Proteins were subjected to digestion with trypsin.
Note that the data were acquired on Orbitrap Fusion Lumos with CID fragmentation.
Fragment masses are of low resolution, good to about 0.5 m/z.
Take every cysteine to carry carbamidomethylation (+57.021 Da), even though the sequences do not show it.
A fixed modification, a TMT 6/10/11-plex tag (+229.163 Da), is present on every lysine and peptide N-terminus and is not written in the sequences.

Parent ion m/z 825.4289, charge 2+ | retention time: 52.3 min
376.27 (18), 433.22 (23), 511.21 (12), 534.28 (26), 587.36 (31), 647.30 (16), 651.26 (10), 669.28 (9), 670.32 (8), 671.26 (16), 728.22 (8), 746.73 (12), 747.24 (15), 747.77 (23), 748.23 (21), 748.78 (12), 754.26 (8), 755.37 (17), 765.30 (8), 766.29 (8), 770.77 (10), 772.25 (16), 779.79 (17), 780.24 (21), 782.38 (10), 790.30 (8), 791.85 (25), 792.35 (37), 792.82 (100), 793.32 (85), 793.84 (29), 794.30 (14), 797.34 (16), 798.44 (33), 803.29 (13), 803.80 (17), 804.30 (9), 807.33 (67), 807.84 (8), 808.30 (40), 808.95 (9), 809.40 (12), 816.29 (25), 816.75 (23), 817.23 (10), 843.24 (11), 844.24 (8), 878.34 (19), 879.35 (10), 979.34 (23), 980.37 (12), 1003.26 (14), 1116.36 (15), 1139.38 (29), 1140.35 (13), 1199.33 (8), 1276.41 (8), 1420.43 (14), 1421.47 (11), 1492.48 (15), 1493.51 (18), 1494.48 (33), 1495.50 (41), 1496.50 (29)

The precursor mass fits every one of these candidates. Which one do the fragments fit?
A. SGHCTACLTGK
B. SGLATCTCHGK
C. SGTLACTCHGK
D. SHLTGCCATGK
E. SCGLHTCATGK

A, sequence SGHCTACLTGK. The number of matched b and y ions is 15 for A, 3 for B, 3 for C, 5 for D and 8 for E.

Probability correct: 99%
Marked peaks:
807.33,y5
1139.38,y8
534.28,y3
816.29,p-18^2
979.34,y7
433.22,y2
878.34,y6
376.27,y1
647.30,y4
772.25,b5
671.26,b4
1116.36,b8
1003.26,b7
1140.35,y8 iso1
511.21,b3
980.37,y7 iso1
843.24,b6
879.35,y6 iso1
754.26,b5-18
1276.41,y9
790.30,y5-17